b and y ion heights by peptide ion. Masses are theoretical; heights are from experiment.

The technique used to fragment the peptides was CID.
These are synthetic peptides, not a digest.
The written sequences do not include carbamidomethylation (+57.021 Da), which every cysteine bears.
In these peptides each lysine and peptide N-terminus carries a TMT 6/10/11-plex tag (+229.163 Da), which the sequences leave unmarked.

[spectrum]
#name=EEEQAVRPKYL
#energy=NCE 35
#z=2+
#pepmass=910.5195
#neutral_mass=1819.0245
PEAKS
(359.213 | 15.0) b1
(488.255 | 26.0) b2
(536.285 | 4.0) b7++
(538.345 | 1.0) y7++
(584.812 | 3.0) b8++
(602.374 | 35.0) y8++
(617.298 | 34.0) b3
(652.423 | 4.0) y3
(666.896 | 37.0) y9++
(731.417 | 68.0) y10++
(745.357 | 24.0) b4
(749.476 | 100.0) y4
(763.441 | 41.0) b9++
(816.394 | 40.0) b5
(844.972 | 66.0) b10++
(905.577 | 7.0) y5
(915.462 | 18.0) b6
(1004.645 | 14.0) y6
(1071.563 | 50.0) b7
(1075.682 | 21.0) y7
(1203.741 | 34.0) y8
(1332.784 | 23.0) y9
(1461.826 | 20.0) y10

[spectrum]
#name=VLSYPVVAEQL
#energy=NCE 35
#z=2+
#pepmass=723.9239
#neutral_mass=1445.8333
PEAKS
(260.160 | 11.0) y2
(329.239 | 19.0) b1
(389.203 | 6.0) y3
(442.323 | 15.0) b2
(460.240 | 18.0) y4
(559.309 | 29.0) y5
(658.377 | 100.0) y6
(692.418 | 82.0) b4
(755.430 | 33.0) y7
(789.471 | 2.0) b5
(888.539 | 73.0) b6
(918.493 | 5.0) y8
(987.608 | 81.0) b7
(1005.525 | 8.0) y9
(1058.645 | 37.0) b8
(1118.609 | 5.0) y10
(1187.687 | 40.0) b9

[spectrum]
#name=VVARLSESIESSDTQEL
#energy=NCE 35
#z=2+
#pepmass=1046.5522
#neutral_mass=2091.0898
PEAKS
(329.239 | 4.0) b1
(428.307 | 3.0) b2
(490.251 | 2.0) y4
(499.344 | 2.0) b3
(536.322 | 2.0) b8++
(592.864 | 7.0) b9++
(655.445 | 5.0) b4
(657.385 | 18.0) b10++
(692.310 | 1.0) y6
(700.901 | 8.0) b11++
(744.417 | 7.0) b12++
(768.529 | 5.0) b5
(779.342 | 3.0) y7
(797.384 | 1.0) y14++
(801.930 | 100.0) b13++
(852.454 | 16.0) b14++
(855.561 | 6.0) b6
(882.437 | 6.0) y16++
(908.384 | 7.0) y8
(916.484 | 48.0) b15++
(981.005 | 86.0) b16++
(984.604 | 22.0) b7
(1021.468 | 5.0) y9
(1071.636 | 7.0) b8
(1108.500 | 4.0) y10
(1184.720 | 17.0) b9
(1313.763 | 22.0) b10
(1400.795 | 6.0) b11
(1487.827 | 5.0) b12
(1593.760 | 1.0) y14
(1602.854 | 7.0) b13
(1664.797 | 3.0) y15
(1703.901 | 3.0) b14
(1763.866 | 3.0) y16

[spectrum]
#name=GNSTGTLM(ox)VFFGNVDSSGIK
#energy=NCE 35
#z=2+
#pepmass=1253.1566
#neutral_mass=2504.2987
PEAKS
(376.276 | 15.8) y1
(489.360 | 5.3) y2
(546.381 | 10.5) y3
(589.314 | 5.3) b4
(633.413 | 10.5) y4
(646.336 | 5.3) b5
(720.445 | 100.0) y5
(747.383 | 21.1) b6
(835.472 | 26.3) y6
(860.468 | 42.1) b7
(934.541 | 10.5) y7
(1007.503 | 21.1) b8
(1048.584 | 15.8) y8
(1105.605 | 47.4) y9
(1106.571 | 47.4) b9
(1399.742 | 52.6) y11
(1400.708 | 42.1) b11
(1498.810 | 21.1) y12
(1571.773 | 5.3) b13
(1645.846 | 5.3) y13
(1670.841 | 10.5) b14
(1785.868 | 31.6) b15
(1916.999 | 5.3) y16

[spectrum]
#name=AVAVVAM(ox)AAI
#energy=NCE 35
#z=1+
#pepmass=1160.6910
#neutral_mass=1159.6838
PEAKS
(400.276 | 7.0) b2
(471.313 | 16.0) b3
(570.381 | 35.0) b4
(669.450 | 49.0) b5
(740.487 | 44.0) b6
(887.522 | 39.0) b7
(958.559 | 70.0) b8
(1029.596 | 100.0) b9